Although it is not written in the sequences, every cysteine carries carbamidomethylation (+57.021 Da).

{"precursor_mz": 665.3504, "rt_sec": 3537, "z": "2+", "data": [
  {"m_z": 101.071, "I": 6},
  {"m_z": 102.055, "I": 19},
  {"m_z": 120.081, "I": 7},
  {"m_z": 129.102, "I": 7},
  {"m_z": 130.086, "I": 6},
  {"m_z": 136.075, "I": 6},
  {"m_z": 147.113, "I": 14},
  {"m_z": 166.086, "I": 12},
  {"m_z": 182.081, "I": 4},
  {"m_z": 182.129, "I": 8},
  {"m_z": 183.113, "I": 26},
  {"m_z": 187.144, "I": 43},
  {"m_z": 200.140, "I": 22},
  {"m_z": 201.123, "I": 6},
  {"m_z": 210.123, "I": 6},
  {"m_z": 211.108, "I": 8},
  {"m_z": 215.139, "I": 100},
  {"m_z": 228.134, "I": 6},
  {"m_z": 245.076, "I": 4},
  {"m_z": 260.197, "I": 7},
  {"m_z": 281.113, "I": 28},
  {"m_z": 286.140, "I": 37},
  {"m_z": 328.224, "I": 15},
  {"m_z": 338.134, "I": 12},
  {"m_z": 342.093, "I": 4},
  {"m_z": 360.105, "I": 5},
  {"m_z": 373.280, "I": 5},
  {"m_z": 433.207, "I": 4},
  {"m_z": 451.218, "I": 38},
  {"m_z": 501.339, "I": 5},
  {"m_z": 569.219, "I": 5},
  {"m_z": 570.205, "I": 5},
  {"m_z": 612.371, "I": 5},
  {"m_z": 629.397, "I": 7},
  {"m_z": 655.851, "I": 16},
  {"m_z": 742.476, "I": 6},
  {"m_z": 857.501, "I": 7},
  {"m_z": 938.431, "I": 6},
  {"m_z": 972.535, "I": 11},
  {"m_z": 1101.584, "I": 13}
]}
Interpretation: QVEDDIQQLLK isolated at M+1 - 0.90
PTMs: none
Monoisotopic mass: 1327.6983 Da
Intensity explained: 35%
Protein's organism: Homo sapiens
Stretches of unproven order: Q1-V2
Assignments:
- 101.071: a1
- 102.055: immonium E
- 129.102: y1-H2O
- 130.086: y1-NH3
- 147.113: y1
- 200.140: a2
- 210.123: b2-H2O
- 211.108: b2-NH3
- 228.134: b2
- 260.197: y2
- 342.093: internal-EDD-H2O
- 360.105: internal-EDD
- 373.280: y3
- 501.339: y4
- 569.219: b5-H2O
- 570.205: b5-NH3
- 612.371: y5-NH3
- 629.397: y5
- 655.851: prec-H2O++
- 742.476: y6
- 857.501: y7
- 972.535: y8
- 1101.584: y9

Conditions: Species of origin: Homo sapiens. Sample conditions: run type: fraction series; material: primary fibroblasts, quiescent; genotype: mixed 1:1: Atg5 knockout and wild type with vector; method: SILAC 13C6 Arg/Lys heavy (wild type) vs light (Atg5-/-), high-pH fractionation, Q Exactive; silac mix: heavy wild type plus vector, light Atg5-/-; fraction: fraction 2. Enzyme used for proteolysis: trypsin. The technique used to fragment the peptides was HCD.